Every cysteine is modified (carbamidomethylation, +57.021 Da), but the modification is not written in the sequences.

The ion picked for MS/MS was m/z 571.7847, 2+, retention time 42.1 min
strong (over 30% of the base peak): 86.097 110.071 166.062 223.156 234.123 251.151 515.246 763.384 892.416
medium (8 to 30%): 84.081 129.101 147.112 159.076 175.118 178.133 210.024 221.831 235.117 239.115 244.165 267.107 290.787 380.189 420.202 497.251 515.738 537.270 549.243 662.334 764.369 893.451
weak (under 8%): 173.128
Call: LHETLENMR
ID confidence: very high
Alternatives: none close
Calculated monoisotopic mass: 1141.5550 Da
Bond coverage: 7 of 8
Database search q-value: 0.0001
Source protein: Ribonuclease R (rnr, A0A0H2UPW1)
Position in protein: 403-411
Taxon: Streptococcus pneumoniae
Observed mass: 1141.555 Da
Fragment matches: {"86.097": "Imm-L/I", "110.071": "Imm-H", "175.118": "y1", "223.156": "a2", "239.115": "int HE-CO", "251.151": "b2", "267.107": "int HE", "380.189": "b3", "420.202": "y3", "515.246": "y8++", "549.243": "y4", "662.334": "y5", "763.384": "y6", "892.416": "y7"}

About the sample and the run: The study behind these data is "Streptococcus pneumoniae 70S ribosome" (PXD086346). Source organism: Streptococcus pneumoniae TIGR4. Conditions of this sample: strain: TIGR4; material: purified 70S ribosome; extract: in-gel trypsin digest, three gel slices. Cleaved with trypsin. Instrument = Q Exactive HF.